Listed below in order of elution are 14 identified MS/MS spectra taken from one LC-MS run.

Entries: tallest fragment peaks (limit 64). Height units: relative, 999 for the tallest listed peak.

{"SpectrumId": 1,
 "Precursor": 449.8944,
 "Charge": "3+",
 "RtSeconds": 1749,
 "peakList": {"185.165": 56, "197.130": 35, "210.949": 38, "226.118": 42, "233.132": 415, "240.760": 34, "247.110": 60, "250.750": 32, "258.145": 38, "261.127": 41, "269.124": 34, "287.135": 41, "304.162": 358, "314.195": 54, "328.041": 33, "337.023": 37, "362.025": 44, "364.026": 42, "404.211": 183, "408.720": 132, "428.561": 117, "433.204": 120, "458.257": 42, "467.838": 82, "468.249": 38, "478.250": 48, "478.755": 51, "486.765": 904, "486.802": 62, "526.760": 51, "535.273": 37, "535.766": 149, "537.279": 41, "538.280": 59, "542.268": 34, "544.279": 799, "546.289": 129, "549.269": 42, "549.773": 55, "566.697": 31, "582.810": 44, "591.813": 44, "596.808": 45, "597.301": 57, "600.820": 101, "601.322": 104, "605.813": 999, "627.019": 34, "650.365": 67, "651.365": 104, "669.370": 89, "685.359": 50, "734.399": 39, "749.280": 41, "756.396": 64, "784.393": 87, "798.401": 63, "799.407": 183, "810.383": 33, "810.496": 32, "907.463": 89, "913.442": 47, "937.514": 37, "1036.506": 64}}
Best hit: M(+15.99)IDGVNRIEER (confidence 99%)
Mods: oxidation on M1; Calculated monoisotopic mass: 1346.6612 Da; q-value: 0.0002; Source protein: Oxidoreductase, short-chain dehydrogenase/reductase family (CT1774, Q8KBL2); Observed mass: 1346.661 Da; Stretches of unproven order: N6-R7, E10-R11
Identified fragments: 486.765 = y8^2, 544.279 = y9^2, 233.132 = a2, 304.162 = y2, 799.407 = y6-NH3, 535.766 = y9-NH3^2, 408.720 = y6^2, 546.289 = y4, 433.204 = y3, 428.561 = parent-CH4SO^3, 601.322 = y10^2 isotope, 600.820 = y10^2, 478.755 = y8-NH3^2 isotope, 685.359 = y5-NH3, 478.250 = y8-NH3^2, 591.813 = y10-H2O^2, 458.257 = y7^2, 287.135 = y2-NH3, 261.127 = b2, 468.249 = b5-CH4SO, 535.273 = y9-H2O^2, 197.130 = b2-CH4SO

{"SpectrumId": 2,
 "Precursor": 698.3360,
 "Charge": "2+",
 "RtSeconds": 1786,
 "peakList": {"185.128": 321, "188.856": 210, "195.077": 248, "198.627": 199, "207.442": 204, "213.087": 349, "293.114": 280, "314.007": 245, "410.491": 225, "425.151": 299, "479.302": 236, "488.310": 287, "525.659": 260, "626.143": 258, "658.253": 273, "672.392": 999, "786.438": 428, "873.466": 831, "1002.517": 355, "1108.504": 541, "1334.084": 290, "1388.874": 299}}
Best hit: ETYESNPSLVEK (confidence 90%)
Mods: none; Calculated monoisotopic mass: 1394.6565 Da; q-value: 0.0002; Source protein: 3-oxoadipate enol-lactonase, putative (CT1908, Q8KB81); Observed mass: 1394.657 Da; Stretches of unproven order: E1-Y3, P7-S8, L9-K12
Identified fragments: 672.392 = y6, 873.466 = y8, 786.438 = y7, 1002.517 = y9, 213.087 = b2-H2O, 488.310 = y4, 293.114 = int YE

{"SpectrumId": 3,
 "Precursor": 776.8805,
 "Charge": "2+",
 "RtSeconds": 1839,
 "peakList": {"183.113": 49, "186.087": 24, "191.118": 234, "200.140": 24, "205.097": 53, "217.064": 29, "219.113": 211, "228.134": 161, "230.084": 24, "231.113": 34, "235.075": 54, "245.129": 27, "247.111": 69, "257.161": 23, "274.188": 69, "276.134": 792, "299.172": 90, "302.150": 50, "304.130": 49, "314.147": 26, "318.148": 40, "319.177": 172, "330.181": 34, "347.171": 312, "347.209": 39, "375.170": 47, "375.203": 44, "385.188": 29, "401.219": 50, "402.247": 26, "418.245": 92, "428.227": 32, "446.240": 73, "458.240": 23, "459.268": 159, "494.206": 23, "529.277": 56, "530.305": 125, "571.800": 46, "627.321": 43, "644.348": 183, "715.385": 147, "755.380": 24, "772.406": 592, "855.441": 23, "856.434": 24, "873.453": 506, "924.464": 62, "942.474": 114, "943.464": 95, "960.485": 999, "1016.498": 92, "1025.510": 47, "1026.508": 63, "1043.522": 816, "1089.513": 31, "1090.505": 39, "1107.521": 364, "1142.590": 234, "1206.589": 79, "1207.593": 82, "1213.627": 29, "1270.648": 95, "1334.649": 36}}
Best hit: AFGAVM(+15.99)STGANAGQVR (confidence 99%)
Mods: oxidation on M6; Calculated monoisotopic mass: 1551.7464 Da; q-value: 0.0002; Source protein: CRISPR-associated protein, TM1801 family (CT1132, Q8KDC2); Observed mass: 1551.746 Da; Stretches of unproven order: A1-F2, V15-R16
Identified fragments: 960.485 = y10, 1043.522 = y11-CH4SO, 276.134 = b3, 772.406 = y8, 873.453 = y9, 1107.521 = y11, 347.171 = b4, 191.118 = a2, 1142.590 = y12-CH4SO, 219.113 = b2, 644.348 = y6, 319.177 = a4, 228.134 = int QV, 459.268 = y4, 715.385 = y7, 530.305 = y5, 942.474 = y10-H2O, 943.464 = y10-NH3, 1270.648 = y14-CH4SO, 418.245 = a5, 1207.593 = y12 isotope, 1206.589 = y12, 446.240 = b5, 274.188 = y2, 247.111 = int VM(+15.99), 529.277 = b6-CH4SO, 235.075 = int M(+15.99)S, 205.097 = int FG, 375.170 = int GAVM(+15.99), 375.203 = int FGAV, 627.321 = y6-NH3, 318.148 = int AVM(+15.99), 1334.649 = y14, 428.227 = b5-H2O, 1089.513 = y11-H2O, 1213.627 = y13-CH4SO, 217.064 = int M(+15.99)S-H2O, 402.247 = y3, 314.147 = int GANA, 755.380 = y8-NH3, 856.434 = y9-NH3, 200.140 = int QV-CO, 186.087 = int AN, 855.441 = y9-H2O, 257.161 = y2-NH3

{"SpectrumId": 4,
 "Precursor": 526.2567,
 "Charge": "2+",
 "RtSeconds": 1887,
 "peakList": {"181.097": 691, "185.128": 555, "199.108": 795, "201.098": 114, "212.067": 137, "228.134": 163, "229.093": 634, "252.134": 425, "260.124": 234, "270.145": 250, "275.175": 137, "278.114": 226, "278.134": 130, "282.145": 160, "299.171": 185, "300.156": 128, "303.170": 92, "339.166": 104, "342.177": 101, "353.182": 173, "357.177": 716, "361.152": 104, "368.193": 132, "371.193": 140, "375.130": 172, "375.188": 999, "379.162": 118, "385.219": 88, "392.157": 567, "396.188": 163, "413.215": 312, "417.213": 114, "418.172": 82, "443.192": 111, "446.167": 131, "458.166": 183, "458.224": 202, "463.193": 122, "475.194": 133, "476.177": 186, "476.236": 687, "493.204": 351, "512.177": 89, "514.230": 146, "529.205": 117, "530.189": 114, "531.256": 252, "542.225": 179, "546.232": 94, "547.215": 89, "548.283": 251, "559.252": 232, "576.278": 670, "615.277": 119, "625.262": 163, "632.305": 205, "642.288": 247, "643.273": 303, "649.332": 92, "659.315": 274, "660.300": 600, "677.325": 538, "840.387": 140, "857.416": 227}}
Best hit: ALNNYTPTAS (confidence 99%)
Mods: none; Calculated monoisotopic mass: 1050.4982 Da; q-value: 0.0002; Source protein: Small ribosomal subunit protein bS20 (rpsT, Q8KFR1); Observed mass: 1050.499 Da; Stretches of unproven order: A1-L2, T8-S10
Identified fragments: 375.188 = y4, 199.108 = int TP, 357.177 = y4-H2O, 181.097 = int TP-H2O, 476.236 = y5, 576.278 = b5, 229.093 = int NN, 660.300 = b6-NH3, 392.157 = int NNY, 185.128 = b2, 677.325 = b6, 252.134 = int PTA-H2O, 493.204 = int NNYT, 413.215 = b4, 659.315 = b6-H2O, 548.283 = a5, 270.145 = int PTA, 260.124 = y3-H2O, 559.252 = b5-NH3, 857.416 = b8-H2O, 278.114 = int NY, 458.224 = y5-H2O, 299.171 = b3, 396.188 = b4-NH3, 228.134 = int LN, 282.145 = b3-NH3, 371.193 = int TPTA, 278.134 = y3, 300.156 = int TPT, 379.162 = int NYT, 201.098 = int NN-CO, 361.152 = int NYT-H2O, 342.177 = int LNN, 649.332 = a6, 385.219 = a4

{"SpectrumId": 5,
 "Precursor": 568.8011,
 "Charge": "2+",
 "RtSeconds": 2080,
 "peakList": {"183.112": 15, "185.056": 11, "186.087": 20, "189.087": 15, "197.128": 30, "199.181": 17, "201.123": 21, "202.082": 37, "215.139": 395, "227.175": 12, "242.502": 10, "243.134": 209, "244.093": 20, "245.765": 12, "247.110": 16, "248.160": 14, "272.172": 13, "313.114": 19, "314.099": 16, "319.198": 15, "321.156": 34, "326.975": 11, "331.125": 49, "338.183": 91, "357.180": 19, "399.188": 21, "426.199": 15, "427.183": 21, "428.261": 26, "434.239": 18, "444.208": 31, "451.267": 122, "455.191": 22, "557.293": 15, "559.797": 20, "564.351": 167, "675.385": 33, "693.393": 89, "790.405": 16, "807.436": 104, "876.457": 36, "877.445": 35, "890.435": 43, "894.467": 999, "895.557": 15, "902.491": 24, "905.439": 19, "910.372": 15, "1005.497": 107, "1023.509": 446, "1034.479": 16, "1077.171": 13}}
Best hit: IESNELLYR (confidence 99%)
Mods: none; Calculated monoisotopic mass: 1135.5873 Da; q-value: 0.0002; Source protein: Peptide ABC transporter, permease protein, putative (CT1364, Q8KCP9); Observed mass: 1135.588 Da; Stretches of unproven order: Y8-R9
Identified fragments: 894.467 = y7, 1023.509 = y8, 215.139 = a2, 243.134 = b2, 564.351 = y4, 451.267 = y3, 1005.497 = y8-H2O, 807.436 = y6, 338.183 = y2, 693.393 = y5, 331.125 = int ESN, 202.082 = int SN, 876.457 = y7-H2O, 877.445 = y7-NH3, 321.156 = y2-NH3, 675.385 = y5-H2O, 444.208 = b4, 427.183 = b4-NH3, 559.797 = parent-H2O^2, 244.093 = int NE, 357.180 = int NEL, 313.114 = int ESN-H2O, 434.239 = y3-NH3, 199.181 = int LL-CO, 790.405 = y6-NH3, 426.199 = b4-H2O, 227.175 = int LL

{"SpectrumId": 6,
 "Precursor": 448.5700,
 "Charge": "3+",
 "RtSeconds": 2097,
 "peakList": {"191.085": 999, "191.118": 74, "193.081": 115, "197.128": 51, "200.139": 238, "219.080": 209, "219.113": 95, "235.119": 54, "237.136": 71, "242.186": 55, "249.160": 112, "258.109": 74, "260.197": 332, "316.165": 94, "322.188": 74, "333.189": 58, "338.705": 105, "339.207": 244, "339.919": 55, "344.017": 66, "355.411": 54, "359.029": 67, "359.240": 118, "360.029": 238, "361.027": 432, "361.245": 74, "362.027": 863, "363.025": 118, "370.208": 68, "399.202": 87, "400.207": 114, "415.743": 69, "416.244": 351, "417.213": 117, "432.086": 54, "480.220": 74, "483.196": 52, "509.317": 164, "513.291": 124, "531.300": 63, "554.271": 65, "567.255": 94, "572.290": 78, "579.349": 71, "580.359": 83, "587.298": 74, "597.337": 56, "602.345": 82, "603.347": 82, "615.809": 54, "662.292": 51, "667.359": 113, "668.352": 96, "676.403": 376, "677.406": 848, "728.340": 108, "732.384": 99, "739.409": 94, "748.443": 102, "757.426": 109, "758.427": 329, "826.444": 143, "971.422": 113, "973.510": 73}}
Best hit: LGAEFSHVQDLK (confidence 90%)
Mods: none; Calculated monoisotopic mass: 1342.6881 Da; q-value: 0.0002; Source protein: Citramalate synthase (leuA-1, Q8KES0); Observed mass: 1342.688 Da; Stretches of unproven order: A3-E4, V8-D10, L11-K12
Identified fragments: 260.197 = y2, 826.444 = y7, 739.409 = y6, 602.345 = y5, 587.298 = y10^2, 973.510 = y8, 370.208 = y6^2, 242.186 = y2-H2O, 615.809 = y11^2

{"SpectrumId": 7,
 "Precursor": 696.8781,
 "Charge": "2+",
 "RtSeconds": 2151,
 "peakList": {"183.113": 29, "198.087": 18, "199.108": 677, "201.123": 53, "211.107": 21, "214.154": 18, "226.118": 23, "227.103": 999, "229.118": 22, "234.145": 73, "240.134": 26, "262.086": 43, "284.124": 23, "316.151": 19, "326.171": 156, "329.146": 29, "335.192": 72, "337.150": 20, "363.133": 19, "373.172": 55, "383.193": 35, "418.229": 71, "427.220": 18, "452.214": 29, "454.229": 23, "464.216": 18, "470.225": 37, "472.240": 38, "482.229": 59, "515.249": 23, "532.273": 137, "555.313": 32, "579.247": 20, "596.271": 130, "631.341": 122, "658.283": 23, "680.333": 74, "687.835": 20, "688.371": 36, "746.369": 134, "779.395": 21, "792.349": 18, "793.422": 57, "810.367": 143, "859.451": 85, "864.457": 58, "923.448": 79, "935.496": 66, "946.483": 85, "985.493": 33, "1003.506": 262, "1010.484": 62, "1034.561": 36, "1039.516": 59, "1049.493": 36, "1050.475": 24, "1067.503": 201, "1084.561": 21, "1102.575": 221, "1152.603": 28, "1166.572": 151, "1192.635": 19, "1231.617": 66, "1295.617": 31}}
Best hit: LSGTVAALGPSYTR (confidence 90%)
Mods: none; Calculated monoisotopic mass: 1391.7409 Da; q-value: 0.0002; Source protein: ABC transporter, ATP-binding protein CydD (cydD, Q8KBG6); Observed mass: 1391.742 Da; Stretches of unproven order: L1-S2, G3-T4, G9-R14
Identified fragments: 680.333 = y6, 935.496 = y9, 864.457 = y8, 793.422 = y7, 201.123 = b2, 688.371 = parent-NH3^2, 1034.561 = y10, 183.113 = b2-H2O, 240.134 = b3-H2O, 1192.635 = y12

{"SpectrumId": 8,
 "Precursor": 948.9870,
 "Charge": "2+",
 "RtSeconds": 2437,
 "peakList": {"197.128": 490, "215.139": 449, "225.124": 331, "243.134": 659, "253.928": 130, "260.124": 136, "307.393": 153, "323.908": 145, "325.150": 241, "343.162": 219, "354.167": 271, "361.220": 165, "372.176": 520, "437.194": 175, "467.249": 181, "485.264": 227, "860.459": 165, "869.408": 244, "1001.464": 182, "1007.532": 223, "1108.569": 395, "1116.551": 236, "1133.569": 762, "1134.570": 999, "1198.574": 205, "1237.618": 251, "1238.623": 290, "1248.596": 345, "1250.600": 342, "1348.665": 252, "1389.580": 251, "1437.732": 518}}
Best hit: SATTVSLETFNGSQIVSR (confidence 90%)
Mods: none; Calculated monoisotopic mass: 1895.9589 Da; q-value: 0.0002; Source protein: Membrane protein, putative (CT1549, Q8KC76); Observed mass: 1895.959 Da; Stretches of unproven order: S1-T3, T4-V5, S6-L7, N11-I15, V16-R18
Identified fragments: 1437.732 = y13, 1108.569 = y10, 1238.623 = y11 isotope, 1237.618 = y11, 1007.532 = y9, 343.162 = b4-H2O, 860.459 = y8, 361.220 = y3, 260.124 = b3

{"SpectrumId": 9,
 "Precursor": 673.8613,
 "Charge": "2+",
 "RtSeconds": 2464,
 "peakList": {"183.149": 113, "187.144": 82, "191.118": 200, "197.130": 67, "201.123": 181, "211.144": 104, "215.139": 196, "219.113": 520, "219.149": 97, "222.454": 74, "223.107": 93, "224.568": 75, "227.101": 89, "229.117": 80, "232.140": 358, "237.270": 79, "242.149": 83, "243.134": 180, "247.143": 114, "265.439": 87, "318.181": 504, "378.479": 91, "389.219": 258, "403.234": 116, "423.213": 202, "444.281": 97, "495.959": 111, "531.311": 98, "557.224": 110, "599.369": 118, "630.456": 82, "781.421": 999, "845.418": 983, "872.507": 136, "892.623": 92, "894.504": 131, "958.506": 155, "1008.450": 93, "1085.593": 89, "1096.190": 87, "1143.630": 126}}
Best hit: AFVALPPSM(+15.99)LER (confidence 90%)
Mods: oxidation on M9; Calculated monoisotopic mass: 1345.7064 Da; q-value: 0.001; Source protein: 3-deoxy-manno-octulosonate cytidylyltransferase (kdsB, Q8KBF7); Observed mass: 1345.708 Da; Stretches of unproven order: A1-F2, P6-R12
Identified fragments: 781.421 = y7-CH4SO, 845.418 = y7, 219.113 = b2, 318.181 = b3, 389.219 = b4, 423.213 = y7^2, 191.118 = a2, 958.506 = y8, 894.504 = y8-CH4SO
Looks chimeric with: TTGDVLLDSPLSK, 2+, precursor 673.36. Ions: 444.281 = y4, 531.311 = y5, 872.507 = y8, 1143.630 = y11

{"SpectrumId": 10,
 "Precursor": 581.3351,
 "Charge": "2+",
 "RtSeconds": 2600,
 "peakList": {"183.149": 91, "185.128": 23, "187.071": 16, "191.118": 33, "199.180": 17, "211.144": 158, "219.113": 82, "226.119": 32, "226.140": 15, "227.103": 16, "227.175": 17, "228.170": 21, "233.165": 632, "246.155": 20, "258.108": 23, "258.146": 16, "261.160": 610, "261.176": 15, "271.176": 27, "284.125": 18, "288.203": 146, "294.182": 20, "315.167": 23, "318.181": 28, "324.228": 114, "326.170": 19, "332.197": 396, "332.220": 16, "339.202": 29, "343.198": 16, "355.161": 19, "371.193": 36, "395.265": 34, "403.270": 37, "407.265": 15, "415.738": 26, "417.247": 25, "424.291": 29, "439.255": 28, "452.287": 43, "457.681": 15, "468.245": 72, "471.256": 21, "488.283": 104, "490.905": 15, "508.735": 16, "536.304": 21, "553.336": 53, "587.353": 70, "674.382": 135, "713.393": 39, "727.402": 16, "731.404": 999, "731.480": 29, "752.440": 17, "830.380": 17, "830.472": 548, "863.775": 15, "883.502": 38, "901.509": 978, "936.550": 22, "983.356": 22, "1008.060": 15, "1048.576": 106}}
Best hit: LFAVGSVAELR (confidence 99%)
Mods: none; Calculated monoisotopic mass: 1160.6554 Da; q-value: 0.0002; Source protein: Isoleucine--tRNA ligase (ileS, Q8KFL5); Observed mass: 1160.656 Da; Stretches of unproven order: L10-R11
Identified fragments: 731.404 = y7, 901.509 = y9, 233.165 = a2, 261.160 = b2, 830.472 = y8, 332.197 = b3, 288.203 = y2, 674.382 = b7, 1048.576 = y10, 488.283 = b5, 219.113 = int FA, 587.353 = y5, 713.393 = y7-H2O, 883.502 = y9-H2O, 191.118 = int FA-CO, 318.181 = int FAV, 271.176 = y2-NH3, 415.738 = y8^2, 417.247 = y3, 315.167 = int AVGS, 471.256 = y4-NH3, 294.182 = y5^2, 343.198 = int VGSV, 258.146 = int SVA

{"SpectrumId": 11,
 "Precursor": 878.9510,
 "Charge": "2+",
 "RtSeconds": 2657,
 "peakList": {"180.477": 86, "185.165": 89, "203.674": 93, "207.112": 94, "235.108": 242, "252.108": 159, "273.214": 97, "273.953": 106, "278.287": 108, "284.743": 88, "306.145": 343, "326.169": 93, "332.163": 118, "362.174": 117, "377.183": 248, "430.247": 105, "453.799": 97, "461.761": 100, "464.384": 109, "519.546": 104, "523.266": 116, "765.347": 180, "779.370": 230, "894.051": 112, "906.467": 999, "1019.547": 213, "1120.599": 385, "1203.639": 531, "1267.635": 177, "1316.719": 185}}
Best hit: YAAAIM(+15.99)TLPEYAASLR (confidence 90%)
Mods: oxidation on M6; Calculated monoisotopic mass: 1755.8866 Da; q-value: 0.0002; Source protein: Phosphate-binding protein, putative (CT1106, Q8KDE6); Observed mass: 1755.887 Da; Stretches of unproven order: Y1-A2, P9-R16
Identified fragments: 906.467 = y8, 1203.639 = y11-CH4SO, 1120.599 = y10, 306.145 = b3, 377.183 = b4, 235.108 = b2, 1019.547 = y9, 1316.719 = y12-CH4SO, 1267.635 = y11, 332.163 = int AIM(+15.99), 362.174 = int IM(+15.99)T, 207.112 = a2

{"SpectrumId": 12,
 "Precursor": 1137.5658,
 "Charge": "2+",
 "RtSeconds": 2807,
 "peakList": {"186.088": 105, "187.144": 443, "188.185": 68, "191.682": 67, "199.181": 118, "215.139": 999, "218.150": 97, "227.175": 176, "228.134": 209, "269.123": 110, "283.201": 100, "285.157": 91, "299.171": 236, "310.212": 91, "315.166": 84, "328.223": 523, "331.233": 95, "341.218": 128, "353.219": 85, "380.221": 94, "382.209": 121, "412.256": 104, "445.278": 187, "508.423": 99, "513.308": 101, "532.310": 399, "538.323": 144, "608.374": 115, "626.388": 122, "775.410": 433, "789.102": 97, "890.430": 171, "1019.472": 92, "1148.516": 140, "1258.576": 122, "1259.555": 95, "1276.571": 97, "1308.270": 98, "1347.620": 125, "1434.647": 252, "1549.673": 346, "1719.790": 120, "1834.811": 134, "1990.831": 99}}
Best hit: TLLLNAVDSAQEEDGWSNLAK (confidence 99%)
Mods: none; Calculated monoisotopic mass: 2273.1176 Da; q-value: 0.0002; Source protein: HTH OST-type domain-containing protein (CT0467, Q8KF64); Observed mass: 2273.117 Da; Stretches of unproven order: T1-L2, L4-N5, G15-W16, A20-K21
Identified fragments: 215.139 = b2, 328.223 = b3, 187.144 = a2, 775.410 = y7, 532.310 = y5, 1549.673 = y14, 1434.647 = y13, 299.171 = int LNA, 228.134 = int LN, 445.278 = y4, 227.175 = int LL, 890.430 = y8, 538.323 = b5-NH3, 1148.516 = y10, 341.218 = int LLN, 1347.620 = y12, 626.388 = b6, 1258.576 = y11-H2O, 1719.790 = y16, 199.181 = int LL-CO, 608.374 = b6-H2O, 186.088 = int NA, 412.256 = int LLNA, 218.150 = y2, 1276.571 = y11, 1259.555 = y11-NH3, 331.233 = y3, 1019.472 = y9, 310.212 = b3-H2O, 285.157 = int NAV, 315.166 = int SNL

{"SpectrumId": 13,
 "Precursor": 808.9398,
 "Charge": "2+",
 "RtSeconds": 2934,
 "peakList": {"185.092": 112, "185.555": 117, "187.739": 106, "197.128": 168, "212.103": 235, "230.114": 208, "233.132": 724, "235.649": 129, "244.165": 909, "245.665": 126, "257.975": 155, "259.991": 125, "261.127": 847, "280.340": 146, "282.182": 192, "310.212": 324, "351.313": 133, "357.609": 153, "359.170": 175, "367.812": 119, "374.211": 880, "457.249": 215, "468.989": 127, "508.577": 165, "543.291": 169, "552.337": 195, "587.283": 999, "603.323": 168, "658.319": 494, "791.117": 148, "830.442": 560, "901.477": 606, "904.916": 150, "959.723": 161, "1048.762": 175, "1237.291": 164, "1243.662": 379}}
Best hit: M(+15.99)LLTQIAPNFLDPK (confidence 90%)
Mods: oxidation on M1; Calculated monoisotopic mass: 1615.8644 Da; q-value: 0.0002; Source protein: Major intrinsic protein (CT1472, Q8KCF0); Observed mass: 1615.865 Da; Stretches of unproven order: M1-L2, T4-Q5, P8-D12, P13-K14
Identified fragments: 587.283 = int PNFLD, 244.165 = y2, 374.211 = b3, 261.127 = b2, 233.132 = a2, 901.477 = y8, 830.442 = y7, 1243.662 = y11, 310.212 = b3-CH4SO, 212.103 = int PN, 457.249 = b4-H2O, 230.114 = int TQ, 282.182 = int IAP, 359.170 = int PNF, 603.323 = b5, 197.128 = b2-CH4SO

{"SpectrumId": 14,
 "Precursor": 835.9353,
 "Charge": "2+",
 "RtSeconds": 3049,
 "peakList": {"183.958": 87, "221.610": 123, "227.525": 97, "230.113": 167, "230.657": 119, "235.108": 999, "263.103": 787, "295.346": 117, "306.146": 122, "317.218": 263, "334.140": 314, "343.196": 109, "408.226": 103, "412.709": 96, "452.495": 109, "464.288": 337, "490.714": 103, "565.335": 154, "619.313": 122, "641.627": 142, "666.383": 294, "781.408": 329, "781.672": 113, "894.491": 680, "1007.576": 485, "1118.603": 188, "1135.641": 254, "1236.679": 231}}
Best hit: DFATTQILDTTFGIK (confidence 99%)
Mods: none; Calculated monoisotopic mass: 1669.8563 Da; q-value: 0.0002; Source protein: Outer membrane protein assembly factor BamA (CT0266, Q8KFQ6); Observed mass: 1669.856 Da; Stretches of unproven order: D1-F2, G13-K15
Identified fragments: 235.108 = a2, 263.103 = b2, 894.491 = y8, 1007.576 = y9, 464.288 = y4, 781.408 = y7, 334.140 = b3, 666.383 = y6, 317.218 = y3, 1135.641 = y10, 1236.679 = y11, 1118.603 = y10-NH3, 230.113 = int TQ, 565.335 = y5, 306.146 = a3, 343.196 = int TQI

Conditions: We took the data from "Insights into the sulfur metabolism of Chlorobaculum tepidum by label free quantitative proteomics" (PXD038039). Species sampled: Chlorobaculum tepidum TLS. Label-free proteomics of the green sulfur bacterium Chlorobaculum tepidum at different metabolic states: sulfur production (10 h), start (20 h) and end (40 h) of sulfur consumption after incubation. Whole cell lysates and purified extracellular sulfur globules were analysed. Sample conditions: material: extracellular sulfur globules; time: 20 hours post incubation. Protease for the digest: trypsin. Precursors were fragmented using HCD.